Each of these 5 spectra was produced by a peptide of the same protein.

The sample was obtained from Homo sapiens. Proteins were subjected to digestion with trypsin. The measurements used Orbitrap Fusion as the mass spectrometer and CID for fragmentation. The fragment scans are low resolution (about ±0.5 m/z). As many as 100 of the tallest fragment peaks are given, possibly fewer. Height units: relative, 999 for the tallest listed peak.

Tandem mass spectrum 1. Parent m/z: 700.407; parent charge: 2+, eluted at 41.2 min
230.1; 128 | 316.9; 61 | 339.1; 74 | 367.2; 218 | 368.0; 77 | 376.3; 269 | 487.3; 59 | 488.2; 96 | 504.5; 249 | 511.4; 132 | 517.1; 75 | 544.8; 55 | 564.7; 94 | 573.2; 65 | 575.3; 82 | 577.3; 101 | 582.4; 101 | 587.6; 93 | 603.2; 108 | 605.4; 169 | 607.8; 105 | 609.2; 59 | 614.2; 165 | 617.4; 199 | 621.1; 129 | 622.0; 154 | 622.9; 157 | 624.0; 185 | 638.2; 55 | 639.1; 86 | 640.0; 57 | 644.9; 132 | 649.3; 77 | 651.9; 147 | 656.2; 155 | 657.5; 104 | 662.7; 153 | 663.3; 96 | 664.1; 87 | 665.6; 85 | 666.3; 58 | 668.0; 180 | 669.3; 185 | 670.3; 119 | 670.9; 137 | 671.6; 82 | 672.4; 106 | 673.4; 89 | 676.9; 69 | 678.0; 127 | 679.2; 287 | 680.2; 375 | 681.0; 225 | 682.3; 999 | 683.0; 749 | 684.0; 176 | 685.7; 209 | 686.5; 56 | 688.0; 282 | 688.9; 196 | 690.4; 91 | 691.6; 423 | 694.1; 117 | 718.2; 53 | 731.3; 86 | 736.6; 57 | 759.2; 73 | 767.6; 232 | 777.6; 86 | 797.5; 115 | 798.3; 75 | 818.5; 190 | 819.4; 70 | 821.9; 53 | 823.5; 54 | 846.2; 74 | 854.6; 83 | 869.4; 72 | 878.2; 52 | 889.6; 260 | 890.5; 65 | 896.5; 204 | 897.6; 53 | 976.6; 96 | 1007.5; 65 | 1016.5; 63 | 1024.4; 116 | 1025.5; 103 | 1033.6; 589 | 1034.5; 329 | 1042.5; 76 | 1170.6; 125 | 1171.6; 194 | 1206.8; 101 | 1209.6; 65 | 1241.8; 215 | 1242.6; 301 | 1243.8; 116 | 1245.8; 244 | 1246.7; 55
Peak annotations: y1+ (376.3) | y5+ (818.5) | y6+ (889.6) | y7+ (976.6) | y8+ (1033.6) | b1+ (367.2) | b3+ (511.4) | b4+ (582.4) | b5+ (669.3) | b6+ (797.5) | b7+ (896.5) | y2-NH3+ (487.3) | b8-NH3+ (1007.5) | prec-H2O++ (691.6) | b1+ iso1 (368.0) | b6+ iso1 (798.3) | y5+ iso1 (819.4) | y6+ iso1 (890.5) | b7+ iso1 (897.6) | y8+ iso1 (1034.5)
Possible sequences:
1) [TMT6plex]-HGSASQVQK[TMT6plex]: firm, 99%

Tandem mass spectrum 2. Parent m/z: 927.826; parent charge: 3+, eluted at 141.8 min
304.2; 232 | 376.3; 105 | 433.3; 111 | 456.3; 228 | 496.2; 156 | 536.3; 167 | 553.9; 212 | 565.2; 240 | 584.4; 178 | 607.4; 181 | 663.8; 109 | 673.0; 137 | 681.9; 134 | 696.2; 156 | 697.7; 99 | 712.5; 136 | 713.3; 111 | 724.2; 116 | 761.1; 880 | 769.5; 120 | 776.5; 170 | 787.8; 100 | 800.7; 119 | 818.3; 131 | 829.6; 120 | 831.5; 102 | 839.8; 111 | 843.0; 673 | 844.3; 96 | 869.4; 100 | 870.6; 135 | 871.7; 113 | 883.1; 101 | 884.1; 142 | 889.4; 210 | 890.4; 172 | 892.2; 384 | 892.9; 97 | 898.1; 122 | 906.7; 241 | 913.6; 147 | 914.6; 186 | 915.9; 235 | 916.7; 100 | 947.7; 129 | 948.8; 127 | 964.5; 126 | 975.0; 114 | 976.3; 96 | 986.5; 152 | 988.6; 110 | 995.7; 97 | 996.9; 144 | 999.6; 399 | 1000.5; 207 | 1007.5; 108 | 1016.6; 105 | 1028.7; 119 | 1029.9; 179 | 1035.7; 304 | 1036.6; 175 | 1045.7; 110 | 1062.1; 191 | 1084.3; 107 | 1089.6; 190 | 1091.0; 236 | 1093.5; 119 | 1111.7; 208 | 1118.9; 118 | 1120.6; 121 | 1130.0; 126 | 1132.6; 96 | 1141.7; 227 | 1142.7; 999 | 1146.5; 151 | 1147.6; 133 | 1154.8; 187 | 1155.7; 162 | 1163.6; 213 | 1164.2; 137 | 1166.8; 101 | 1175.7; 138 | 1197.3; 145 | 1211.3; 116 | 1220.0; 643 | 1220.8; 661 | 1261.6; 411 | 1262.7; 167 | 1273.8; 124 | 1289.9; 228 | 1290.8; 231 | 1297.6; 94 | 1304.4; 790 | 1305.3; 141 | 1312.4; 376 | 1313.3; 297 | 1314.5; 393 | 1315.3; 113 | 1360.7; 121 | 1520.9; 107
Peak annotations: y2+ (304.2) | y4+ (607.4) | y7+ (906.7) | y13+ (1520.9) | y13++ (761.1) | y15++ (892.2) | y18++ (1035.7) | y20++ (1163.6) | y21++ (1220.0) | b2+ (456.3) | b3+ (584.4) | b4+ (712.5) | b5+ (769.5) | b6+ (870.6) | b7+ (999.6) | b9+ (1261.6) | b21++ (1304.4) | y8-NH3+ (988.6) | y9-NH3+ (1089.6) | y6-NH3+ or y20+++ (776.5) | y7-NH3+ or b14++ (889.4) | b7+ iso1 (1000.5) | b9+ iso1 (1262.7)
Possible sequences:
1) [TMT6plex]-ILQQGTEFDTLAETVLADRFER: firm, 99%

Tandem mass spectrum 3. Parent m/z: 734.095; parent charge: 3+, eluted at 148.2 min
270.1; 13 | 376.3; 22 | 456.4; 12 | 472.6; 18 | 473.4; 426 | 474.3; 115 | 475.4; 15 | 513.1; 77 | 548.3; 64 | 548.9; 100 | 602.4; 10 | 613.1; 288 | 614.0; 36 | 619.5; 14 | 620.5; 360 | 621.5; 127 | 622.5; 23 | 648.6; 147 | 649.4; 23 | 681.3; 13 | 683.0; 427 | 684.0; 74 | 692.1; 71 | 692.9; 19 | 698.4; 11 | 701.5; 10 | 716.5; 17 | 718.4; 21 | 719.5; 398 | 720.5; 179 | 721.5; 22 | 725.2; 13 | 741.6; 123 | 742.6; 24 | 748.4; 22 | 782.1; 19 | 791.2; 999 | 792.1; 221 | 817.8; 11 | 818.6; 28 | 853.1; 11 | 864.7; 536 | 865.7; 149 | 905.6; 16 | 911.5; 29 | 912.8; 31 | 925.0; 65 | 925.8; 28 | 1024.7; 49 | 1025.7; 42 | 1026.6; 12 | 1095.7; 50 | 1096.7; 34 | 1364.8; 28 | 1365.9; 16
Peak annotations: y1+ (376.3) | y2+ (473.4) | y3+ (620.5) | y4+ (719.5) | y5+ (818.6) | b3+ (619.5) | b4+ (748.4) | b5+ (911.5) | b6+ (1024.7) | b7+ (1095.7) | b7++ (548.3) | b8++ (613.1) | b9++ (648.6) | b10++ (692.1) | b11++ (741.6) | b12++ (791.2) | b13++ (864.7) | b10-H2O+ (1364.8) | b10-H2O++ (683.0) | y2+ iso1 (474.3) | y3+ iso1 (621.5) | b7+ iso1 (1096.7) | b10-H2O+ iso1 (1365.9)
Possible sequences:
1) [TMT6plex]-ILYEYLAEASVVFPK[TMT6plex]: firm, 99%

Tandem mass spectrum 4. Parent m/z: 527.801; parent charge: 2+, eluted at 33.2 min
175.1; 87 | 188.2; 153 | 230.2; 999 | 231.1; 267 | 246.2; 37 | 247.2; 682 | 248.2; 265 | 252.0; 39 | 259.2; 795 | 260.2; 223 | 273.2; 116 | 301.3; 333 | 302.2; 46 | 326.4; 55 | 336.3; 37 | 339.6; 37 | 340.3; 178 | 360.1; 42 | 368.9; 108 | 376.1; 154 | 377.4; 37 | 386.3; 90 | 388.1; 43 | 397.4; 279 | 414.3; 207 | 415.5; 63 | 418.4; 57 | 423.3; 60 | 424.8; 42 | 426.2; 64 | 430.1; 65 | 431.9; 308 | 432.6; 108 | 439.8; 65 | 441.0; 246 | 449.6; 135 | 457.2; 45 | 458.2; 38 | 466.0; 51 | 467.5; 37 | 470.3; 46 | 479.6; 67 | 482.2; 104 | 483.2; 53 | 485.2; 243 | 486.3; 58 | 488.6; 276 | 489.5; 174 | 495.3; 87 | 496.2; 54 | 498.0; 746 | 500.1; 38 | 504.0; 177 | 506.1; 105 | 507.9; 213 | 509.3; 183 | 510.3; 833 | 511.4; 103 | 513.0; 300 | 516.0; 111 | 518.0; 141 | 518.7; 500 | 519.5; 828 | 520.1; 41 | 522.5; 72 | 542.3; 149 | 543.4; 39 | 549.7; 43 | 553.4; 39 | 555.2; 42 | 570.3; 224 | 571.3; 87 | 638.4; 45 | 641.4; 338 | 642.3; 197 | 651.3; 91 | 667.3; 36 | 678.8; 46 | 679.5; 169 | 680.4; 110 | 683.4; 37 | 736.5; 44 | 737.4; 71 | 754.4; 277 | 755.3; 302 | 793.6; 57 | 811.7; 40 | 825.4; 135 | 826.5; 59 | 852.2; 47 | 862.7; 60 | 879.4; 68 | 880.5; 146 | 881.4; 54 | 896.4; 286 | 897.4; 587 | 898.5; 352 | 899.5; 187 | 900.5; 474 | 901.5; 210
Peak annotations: y1+ (175.1) | y4+ (376.1) | y6+ (570.3) | y7+ (641.4) | y8+ (754.4) | b1+ (301.3) | b2+ (414.3) | b3+ (485.2) | b4+ (542.3) | b5+ (679.5) | b7+ (793.6) | b8+ (880.5) | y5-H2O+ (495.3) | y6-NH3+ (553.4) | y8-NH3+ (737.4) | a1+ (273.2) | a2+ (386.3) | b6++ or y8-H2O++ (368.9) | prec-H2O++ (518.7) | b3+ iso1 (486.3) | b4+ iso1 (543.4) | y6+ iso1 (571.3) | b8+ iso1 (881.4)
Possible sequences:
1) [TMT6plex]-ALAGHGGSR: firm, 99%

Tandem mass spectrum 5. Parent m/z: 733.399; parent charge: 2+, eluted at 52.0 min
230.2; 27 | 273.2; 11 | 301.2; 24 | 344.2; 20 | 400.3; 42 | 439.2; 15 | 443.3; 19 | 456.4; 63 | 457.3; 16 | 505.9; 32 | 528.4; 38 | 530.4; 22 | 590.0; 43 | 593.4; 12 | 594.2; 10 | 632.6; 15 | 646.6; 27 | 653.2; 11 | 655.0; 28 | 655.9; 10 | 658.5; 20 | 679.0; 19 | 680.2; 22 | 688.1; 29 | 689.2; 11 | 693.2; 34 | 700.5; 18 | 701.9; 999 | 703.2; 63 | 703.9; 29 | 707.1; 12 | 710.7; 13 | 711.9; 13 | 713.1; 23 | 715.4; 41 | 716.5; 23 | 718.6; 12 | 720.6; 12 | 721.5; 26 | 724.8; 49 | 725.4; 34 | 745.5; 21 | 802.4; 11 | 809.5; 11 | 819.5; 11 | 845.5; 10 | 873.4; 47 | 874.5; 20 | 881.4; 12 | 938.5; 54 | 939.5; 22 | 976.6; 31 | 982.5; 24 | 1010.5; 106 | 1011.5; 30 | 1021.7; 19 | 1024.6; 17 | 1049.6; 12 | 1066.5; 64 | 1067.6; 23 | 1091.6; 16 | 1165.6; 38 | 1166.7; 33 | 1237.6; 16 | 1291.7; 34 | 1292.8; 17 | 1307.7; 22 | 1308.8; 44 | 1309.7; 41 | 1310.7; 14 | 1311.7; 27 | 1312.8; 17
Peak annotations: y4+ (456.4) | y5+ (593.4) | y7+ (721.5) | y9+ (938.5) | y10+ (1066.5) | y11+ (1165.6) | b1+ (301.2) | b2+ (400.3) | b3+ (528.4) | b5+ (745.5) | b6+ (802.4) | b7+ (873.4) | b8+ (1010.5) | b11+ (1291.7) | a8+ (982.5) | y4+ iso1 (457.3) | b7+ iso1 (874.5) | y9+ iso1 (939.5) | b8+ iso1 (1011.5) | y10+ iso1 (1067.6) | y11+ iso1 (1166.7) | b11+ iso1 (1292.8)
Possible sequences:
1) [TMT6plex]-AVQGC[Carbamidomethyl]GAHPAIR: firm, 99%

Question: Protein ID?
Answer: Neurofibromin (NF1, P21359).